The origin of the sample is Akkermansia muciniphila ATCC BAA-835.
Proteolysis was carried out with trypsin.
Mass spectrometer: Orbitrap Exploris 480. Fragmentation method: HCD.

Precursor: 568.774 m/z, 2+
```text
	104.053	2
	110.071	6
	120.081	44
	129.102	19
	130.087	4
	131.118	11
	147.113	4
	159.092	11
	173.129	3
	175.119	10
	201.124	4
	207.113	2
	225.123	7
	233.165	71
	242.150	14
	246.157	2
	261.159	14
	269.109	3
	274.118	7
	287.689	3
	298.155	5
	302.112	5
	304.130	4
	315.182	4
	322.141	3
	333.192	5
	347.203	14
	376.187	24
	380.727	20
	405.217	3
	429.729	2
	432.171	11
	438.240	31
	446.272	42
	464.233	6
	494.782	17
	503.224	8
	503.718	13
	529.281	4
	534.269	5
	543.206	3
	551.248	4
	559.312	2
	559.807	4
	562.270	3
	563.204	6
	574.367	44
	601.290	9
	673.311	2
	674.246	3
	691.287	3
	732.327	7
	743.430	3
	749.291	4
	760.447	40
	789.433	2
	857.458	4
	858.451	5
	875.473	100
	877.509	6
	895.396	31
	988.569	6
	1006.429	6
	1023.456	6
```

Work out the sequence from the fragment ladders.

Precursor at m/z 568.774 and 2+, hence neutral mass 1135.533 Da.

For the y series, read from the C-terminus and start from water plus a proton (19.018):
y1 147.113: +128.095 = K
y2 333.192: +186.079 = W
y3 464.233: +131.041 = M
y4 601.290: +137.057 = H
y5 732.327: +131.037 = M
y6 895.396: +163.069 = Y
y7 1023.456: +128.060 = Q
Spacing between the final y ion and MH+: 113.08 = L/I

b series, reading in from the N-terminus, initial value a proton (1.007):
b2 242.150: +241.143 = possibly L/I + Q (order not shown)
b3 405.217: +163.067 = Y
b5 673.311: +268.094 = possibly H + M (order not shown)
Delta mass, final b ion to full peptide (MH+ minus water): 445.22 = a stretch that the mass alone does not identify

The spectrum matches IQYMHMWK, whose calculated mass is 1135.531 Da. These steps cannot tell L from I.

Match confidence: high, 99%
Labelled peaks: 104.053 imm M, 110.071 imm H, 129.102 y1-H2O, 130.087 y1-NH3, 147.113 y1, 159.092 imm W, 225.123 b2-NH3, 242.150 b2, 315.182 y2-H2O, 333.192 y2, 405.217 b3, 464.233 y3, 503.718 y7-NH3^2+, 601.290 y4, 673.311 b5, 732.327 y5, 895.396 y6, 1006.429 y7-NH3, 1023.456 y7
Probable second peptide in the scan: FIDWKVTAR [z=2] - 175.119 y1, 246.157 y2, 261.159 b2, 347.203 y3, 376.187 b3, 446.272 y4, 574.367 y5, 760.447 y6, 789.433 b6, 875.473 y7